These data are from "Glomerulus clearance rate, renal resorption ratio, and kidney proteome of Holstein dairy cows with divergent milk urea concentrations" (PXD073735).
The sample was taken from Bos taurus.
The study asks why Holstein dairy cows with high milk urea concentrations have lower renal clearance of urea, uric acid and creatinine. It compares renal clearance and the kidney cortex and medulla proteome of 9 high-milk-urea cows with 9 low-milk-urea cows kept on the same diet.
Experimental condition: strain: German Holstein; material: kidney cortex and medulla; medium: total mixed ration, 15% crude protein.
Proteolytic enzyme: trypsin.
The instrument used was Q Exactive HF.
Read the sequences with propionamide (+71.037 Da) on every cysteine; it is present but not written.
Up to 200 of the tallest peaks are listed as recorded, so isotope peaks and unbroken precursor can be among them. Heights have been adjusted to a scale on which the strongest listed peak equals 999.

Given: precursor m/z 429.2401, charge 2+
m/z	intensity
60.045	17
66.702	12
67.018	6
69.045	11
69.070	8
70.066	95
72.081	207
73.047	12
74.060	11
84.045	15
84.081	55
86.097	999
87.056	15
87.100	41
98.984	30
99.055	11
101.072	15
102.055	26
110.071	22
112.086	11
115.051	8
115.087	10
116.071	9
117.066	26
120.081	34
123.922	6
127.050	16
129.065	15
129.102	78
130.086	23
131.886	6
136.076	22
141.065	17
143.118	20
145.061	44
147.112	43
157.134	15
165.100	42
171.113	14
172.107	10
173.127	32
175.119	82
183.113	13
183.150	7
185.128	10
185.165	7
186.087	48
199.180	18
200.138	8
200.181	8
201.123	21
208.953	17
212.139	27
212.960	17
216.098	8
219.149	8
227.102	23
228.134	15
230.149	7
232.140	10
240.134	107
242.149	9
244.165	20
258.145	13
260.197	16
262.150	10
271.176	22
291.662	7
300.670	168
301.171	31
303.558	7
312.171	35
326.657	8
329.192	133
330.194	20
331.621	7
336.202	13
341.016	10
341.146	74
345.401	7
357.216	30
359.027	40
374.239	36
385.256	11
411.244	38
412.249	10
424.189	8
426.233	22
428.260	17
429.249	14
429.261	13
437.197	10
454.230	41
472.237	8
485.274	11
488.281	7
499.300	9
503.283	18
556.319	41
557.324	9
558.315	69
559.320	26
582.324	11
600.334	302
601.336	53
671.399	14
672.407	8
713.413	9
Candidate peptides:
- GSLPENLK - 99%
PTMs: none; Formula: C37H64N10O13; Precursor mass error: +0.3 ppm; Bond coverage: 6 of 7; Measured neutral mass: 856.466 Da; Residues whose order the peaks leave open: G1-S2
Assigned peaks: 60.045 -> S immonium | 70.066 -> P immonium | 84.045 -> E-H2O immonium | 84.081 -> K-NH3 immonium | 86.097 -> L/I immonium | 87.056 -> N immonium | 87.100 -> L/I immonium isotope | 102.055 -> E immonium | 117.066 -> a2 | 127.050 -> b2-H2O | 129.102 -> y1-H2O | 130.086 -> y1-NH3 | 145.061 -> b2 | 147.112 -> y1 | 173.127 -> internal-SL-CO | 183.113 -> internal-SL-H2O | 200.138 -> internal-NL-CO | 201.123 -> internal-SL | 227.102 -> internal-PE | 228.134 -> internal-NL | 230.149 -> a3 | 240.134 -> b3-H2O | 258.145 -> b3 | 260.197 -> y2 | 291.662 -> y5-H2O^2+ | 300.670 -> y5^2+ | 301.171 -> y5^2+ isotope | 341.146 -> internal-PEN | 357.216 -> y6^2+ | 374.239 -> y3 | 454.230 -> internal-LPEN | 485.274 -> y4-H2O | 503.283 -> y4 | 582.324 -> y5-H2O | 600.334 -> y5 | 601.336 -> y5 isotope | 713.413 -> y6